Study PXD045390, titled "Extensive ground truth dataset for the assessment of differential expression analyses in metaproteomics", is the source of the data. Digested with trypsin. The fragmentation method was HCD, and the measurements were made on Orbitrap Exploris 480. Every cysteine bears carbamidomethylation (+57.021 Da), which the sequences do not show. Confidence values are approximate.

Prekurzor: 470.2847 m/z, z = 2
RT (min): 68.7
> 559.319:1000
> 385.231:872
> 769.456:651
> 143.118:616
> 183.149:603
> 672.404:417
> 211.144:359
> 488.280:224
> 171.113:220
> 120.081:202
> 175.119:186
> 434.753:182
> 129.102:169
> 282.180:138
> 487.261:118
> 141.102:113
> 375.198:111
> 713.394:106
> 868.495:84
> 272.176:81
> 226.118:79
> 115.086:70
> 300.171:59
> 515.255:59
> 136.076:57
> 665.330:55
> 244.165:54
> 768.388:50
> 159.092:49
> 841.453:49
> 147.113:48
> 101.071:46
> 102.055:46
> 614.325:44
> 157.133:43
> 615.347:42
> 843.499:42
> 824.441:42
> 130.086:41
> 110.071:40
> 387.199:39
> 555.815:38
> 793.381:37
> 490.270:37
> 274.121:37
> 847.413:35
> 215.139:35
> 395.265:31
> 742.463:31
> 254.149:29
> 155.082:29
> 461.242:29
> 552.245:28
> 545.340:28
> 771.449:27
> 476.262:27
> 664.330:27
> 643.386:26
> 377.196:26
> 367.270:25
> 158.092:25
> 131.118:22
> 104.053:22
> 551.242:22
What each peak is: 175.119 y1 +R, 375.198 y3 +AE, 488.280 y4 +L, 559.319 y5 +A, 672.404 y6 +L, 769.456 y7 +P, 385.231 y7^2, 171.113 b2 +AV, 158.092 y1-NH3, 143.118 a2, 183.149 int(PL-CO), 211.144 int(PL), 282.180 int(PLA), 395.265 int(PLAL), 102.055 immonium E
Interpretation: AVPLALAER - 99%
Mods: none | Elemental formula: C42H74N12O12 | Calculated monoisotopic mass: 938.5549 Da | Cleavages seen: 6 of 8 | Precursor neutral mass: 938.555 Da